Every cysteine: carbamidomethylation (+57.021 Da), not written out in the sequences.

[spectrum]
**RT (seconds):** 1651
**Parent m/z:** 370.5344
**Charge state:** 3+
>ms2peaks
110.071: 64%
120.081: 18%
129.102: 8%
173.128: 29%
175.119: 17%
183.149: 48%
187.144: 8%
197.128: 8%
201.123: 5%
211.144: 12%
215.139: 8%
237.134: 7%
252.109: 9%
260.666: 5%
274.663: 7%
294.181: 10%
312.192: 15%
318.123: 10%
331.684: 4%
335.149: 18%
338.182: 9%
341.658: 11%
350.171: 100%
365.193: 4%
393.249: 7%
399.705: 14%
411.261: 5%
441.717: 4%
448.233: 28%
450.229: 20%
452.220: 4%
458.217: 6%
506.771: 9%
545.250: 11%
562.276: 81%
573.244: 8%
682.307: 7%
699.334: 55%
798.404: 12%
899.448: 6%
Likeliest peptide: PITVHNICR
P(correct): 0.99
Modifications: only the fixed ones
Monoisotopic mass: 1108.5811 Da
Bonds covered: 8 of 8
Measured neutral mass: 1108.581 Da
Specificity: one end was not made by the enzyme
Residues the ladder does not order: none
Fragment assignments: {"y5++": 350.171, "y4+": 562.276, "imm(H)": 110.071, "y5+": 699.334, "a2+": 183.149, "int(TV-CO)": 173.128, "y3+": 448.233, "y7++": 450.229, "y2+": 335.149, "y1+": 175.119, "b3+": 312.192, "y6++": 399.705, "y6+": 798.404, "b2+": 211.144, "y5-NH3++": 341.658, "y4-NH3+": 545.250, "b3-H2O+": 294.181, "y2-NH3+": 318.123, "y8++": 506.771, "int(HN)": 252.109, "y8+++": 338.182, "int(IT-H2O)": 197.128, "int(IT-CO)": 187.144, "int(IT)": 215.139, "y5-NH3+": 682.307, "b5++": 274.663, "int(VH)": 237.134, "b4-H2O+": 393.249, "y7+": 899.448, "b4+": 411.261, "int(TV)": 201.123, "y7-NH3++": 441.717, "int(HNI)": 365.193, "int(TVHN)": 452.220, "b6++": 331.684}

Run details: Sample details: run type: standard; material: synthetic tryptic peptide pool. Which instrument and fragmentation? Orbitrap Fusion ETD and HCD. Material: synthetic peptides.